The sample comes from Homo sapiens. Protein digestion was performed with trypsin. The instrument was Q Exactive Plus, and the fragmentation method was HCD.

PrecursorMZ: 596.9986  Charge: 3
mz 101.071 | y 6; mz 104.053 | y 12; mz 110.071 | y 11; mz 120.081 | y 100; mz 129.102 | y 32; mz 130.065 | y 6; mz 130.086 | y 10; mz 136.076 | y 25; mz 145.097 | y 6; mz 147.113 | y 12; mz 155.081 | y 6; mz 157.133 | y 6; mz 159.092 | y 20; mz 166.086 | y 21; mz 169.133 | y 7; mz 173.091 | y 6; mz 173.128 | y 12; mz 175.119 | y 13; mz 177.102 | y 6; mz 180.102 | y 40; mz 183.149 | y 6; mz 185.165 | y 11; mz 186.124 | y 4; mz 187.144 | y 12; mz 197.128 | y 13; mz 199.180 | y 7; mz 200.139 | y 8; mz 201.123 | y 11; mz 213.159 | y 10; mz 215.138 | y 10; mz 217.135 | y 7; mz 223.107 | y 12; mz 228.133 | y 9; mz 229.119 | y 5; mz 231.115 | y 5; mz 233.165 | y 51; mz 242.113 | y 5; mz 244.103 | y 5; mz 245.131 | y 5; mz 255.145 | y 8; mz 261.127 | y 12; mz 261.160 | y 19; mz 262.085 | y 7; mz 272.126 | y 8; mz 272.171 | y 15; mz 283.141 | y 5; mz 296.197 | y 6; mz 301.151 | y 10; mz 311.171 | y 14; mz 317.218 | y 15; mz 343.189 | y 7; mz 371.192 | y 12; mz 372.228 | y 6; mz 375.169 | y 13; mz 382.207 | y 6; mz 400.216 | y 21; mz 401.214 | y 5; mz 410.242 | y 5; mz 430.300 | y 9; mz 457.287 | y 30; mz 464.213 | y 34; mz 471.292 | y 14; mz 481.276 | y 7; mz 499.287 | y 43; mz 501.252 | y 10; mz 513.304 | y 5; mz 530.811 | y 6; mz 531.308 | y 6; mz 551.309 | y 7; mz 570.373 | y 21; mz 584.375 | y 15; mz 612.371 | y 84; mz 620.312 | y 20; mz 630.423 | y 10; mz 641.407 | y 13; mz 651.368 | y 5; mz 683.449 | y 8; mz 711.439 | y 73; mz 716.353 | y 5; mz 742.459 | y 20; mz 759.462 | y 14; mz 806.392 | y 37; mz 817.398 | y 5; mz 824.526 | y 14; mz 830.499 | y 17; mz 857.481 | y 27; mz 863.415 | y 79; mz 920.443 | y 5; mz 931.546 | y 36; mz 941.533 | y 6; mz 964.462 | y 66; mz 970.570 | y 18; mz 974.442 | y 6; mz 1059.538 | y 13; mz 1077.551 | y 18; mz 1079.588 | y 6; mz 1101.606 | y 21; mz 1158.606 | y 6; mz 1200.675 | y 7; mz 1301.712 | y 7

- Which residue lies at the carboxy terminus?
  R, that is, arginine.

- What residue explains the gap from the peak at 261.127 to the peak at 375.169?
  Between the peaks lies a gap of 114.042, matching asparagine (N), for which the residue mass is 114.043.

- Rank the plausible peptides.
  {"IM(ox)NLTVMLDTALGKPR": "99%"}

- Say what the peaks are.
  immonium M	104.053
y1	175.119
b2-64	197.128
y2-17	255.145
b2	261.127
y2	272.171
b3-64	311.171
b3	375.169
y4	457.287
y10^2	551.309
y5	570.373
y6	641.407
y12^2	651.368
y7	742.459
y8	857.481
y9	970.570
y10	1101.606
y11	1200.675
y12	1301.712
Likely interfering peptide: LFTAESLIGLK (2+, m/z 596.35): y1 147.113, b2 261.160, y3 317.218, y4 430.300, y7 759.462, y8 830.499, y9 931.546